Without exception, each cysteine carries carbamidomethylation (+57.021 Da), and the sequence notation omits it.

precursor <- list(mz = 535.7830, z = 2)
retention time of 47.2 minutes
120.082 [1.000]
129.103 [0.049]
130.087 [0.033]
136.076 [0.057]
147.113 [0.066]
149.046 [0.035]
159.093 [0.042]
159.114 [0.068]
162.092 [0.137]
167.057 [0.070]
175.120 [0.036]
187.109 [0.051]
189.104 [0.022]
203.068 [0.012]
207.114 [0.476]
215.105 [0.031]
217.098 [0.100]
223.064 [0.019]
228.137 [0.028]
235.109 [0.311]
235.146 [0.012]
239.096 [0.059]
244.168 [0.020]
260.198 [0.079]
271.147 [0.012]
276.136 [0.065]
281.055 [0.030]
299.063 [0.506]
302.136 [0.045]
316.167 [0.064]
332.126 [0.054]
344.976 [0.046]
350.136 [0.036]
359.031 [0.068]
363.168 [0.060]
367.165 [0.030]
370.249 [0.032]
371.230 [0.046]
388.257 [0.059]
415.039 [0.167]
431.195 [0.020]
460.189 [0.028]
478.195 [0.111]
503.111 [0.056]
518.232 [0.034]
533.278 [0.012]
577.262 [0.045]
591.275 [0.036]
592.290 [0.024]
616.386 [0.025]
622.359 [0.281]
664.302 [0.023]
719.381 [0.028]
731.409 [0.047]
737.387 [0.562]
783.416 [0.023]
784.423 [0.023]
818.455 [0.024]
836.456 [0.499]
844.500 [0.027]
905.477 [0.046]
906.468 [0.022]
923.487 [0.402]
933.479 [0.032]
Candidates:
* FSVDSFQIK (99%)
Mods: none
Chemical formula: C50H75N11O15
Monoisotopic mass: 1069.5444 Da
Precursor error: +6.6 ppm
Species: Homo sapiens
Observed mass: 1069.551 Da
Ions assigned:
mz,ion
120.08,immonium F
129.10,y1-H2O
130.09,y1-NH3
147.11,y1
159.11,SV-CO internal
187.11,SV internal
203.07,DS internal
207.11,a2
215.11,VD internal
217.10,b2-H2O
235.11,b2
260.20,y2
276.14,FQ internal
302.14,SVD internal
316.17,b3-H2O
332.13,DSF-H2O internal
350.14,DSF internal
363.17,SFQ internal
370.25,y3-H2O
371.23,y3-NH3
388.26,y3
431.20,b4-H2O
478.20,DSFQ internal
518.23,b5-H2O
622.36,y5
719.38,y6-H2O
737.39,y6
836.46,y7
905.48,y8-H2O
906.47,y8-NH3
923.49,y8

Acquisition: Species: Homo sapiens. For these spectra the fragmentation method was HCD.